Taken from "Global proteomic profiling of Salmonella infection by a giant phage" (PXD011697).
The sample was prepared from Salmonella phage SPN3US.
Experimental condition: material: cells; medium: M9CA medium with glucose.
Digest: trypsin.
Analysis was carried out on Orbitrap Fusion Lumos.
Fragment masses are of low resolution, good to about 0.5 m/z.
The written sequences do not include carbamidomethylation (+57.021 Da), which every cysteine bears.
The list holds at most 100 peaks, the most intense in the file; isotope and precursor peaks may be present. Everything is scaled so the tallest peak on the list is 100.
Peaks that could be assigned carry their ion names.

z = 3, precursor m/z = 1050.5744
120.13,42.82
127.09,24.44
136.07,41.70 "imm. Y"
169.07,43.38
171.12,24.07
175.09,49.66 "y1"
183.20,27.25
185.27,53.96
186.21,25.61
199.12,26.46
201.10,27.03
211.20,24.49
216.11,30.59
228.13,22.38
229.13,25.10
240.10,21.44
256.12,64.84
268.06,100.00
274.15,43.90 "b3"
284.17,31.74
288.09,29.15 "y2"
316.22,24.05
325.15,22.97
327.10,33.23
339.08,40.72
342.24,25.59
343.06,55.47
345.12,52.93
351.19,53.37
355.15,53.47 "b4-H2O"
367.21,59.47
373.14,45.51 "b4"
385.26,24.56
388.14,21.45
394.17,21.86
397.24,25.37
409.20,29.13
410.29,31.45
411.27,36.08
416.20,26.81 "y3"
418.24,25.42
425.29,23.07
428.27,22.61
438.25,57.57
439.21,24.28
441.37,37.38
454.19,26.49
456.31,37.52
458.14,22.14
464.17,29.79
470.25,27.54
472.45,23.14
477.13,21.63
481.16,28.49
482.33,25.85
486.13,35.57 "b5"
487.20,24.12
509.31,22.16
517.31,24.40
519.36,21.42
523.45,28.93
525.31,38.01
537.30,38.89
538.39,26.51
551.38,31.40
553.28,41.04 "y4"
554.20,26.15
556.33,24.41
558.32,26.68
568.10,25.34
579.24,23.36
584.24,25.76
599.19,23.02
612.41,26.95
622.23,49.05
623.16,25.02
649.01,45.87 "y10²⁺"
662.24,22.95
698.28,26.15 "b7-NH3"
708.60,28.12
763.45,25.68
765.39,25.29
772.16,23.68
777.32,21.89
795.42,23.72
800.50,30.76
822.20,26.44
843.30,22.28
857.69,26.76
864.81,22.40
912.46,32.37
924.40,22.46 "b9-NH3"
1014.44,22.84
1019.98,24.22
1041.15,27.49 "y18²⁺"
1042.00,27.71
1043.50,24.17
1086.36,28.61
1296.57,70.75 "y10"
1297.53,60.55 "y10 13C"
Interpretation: GSEVLNDLLQPAVVALAYPLYEQLHQIR
How sure: 90%
Not ruled out: none
PTMs: none; Elemental formula: C144H229N37O42; Precursor mass error: +2.9 ppm; Neutral mass: 3148.701 Da; Residues whose order the peaks leave open: G1-E3, N6-Q10, P11-Y18, P19-L24